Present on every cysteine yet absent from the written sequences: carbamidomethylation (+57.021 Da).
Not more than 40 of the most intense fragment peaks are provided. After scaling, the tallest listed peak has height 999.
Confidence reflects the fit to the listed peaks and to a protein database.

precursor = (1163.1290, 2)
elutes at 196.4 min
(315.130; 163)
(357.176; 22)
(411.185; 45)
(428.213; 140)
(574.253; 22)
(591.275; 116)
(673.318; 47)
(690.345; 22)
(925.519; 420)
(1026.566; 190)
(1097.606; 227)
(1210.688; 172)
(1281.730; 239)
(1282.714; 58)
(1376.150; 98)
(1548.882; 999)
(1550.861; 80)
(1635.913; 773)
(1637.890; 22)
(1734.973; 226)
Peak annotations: y9+ 925.52; y10+ 1026.57; y11+ 1097.61; y12+ 1210.69; y13+ 1281.73; y16+ 1548.88; y17+ 1635.91; y18+ 1734.97; b3+ 315.13; b4+ 428.21; b5+ 591.28; b6+ 690.35; b4-NH3+ 411.19; b5-NH3+ 574.25; b6-NH3+ 673.32; int(NEL) 357.18
Proposed sequence: ANELYVSPGLALATPALQQAAAR (high)
Formula: C103H169N29O32
Cleavages seen: 10 of 22
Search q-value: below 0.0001
Species: Pseudomonas putida

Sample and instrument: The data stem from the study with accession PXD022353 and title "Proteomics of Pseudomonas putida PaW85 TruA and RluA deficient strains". Sample source (organism): Pseudomonas putida KT2440. Experimental condition: strain: PaW85 (KT2440 isogenic); material: whole cells; genotype: truA deletion; medium: M9 glucose + casamino acids; time: mid-log phase. The proteins were cleaved with trypsin. The peptides were measured on LTQ Orbitrap XL.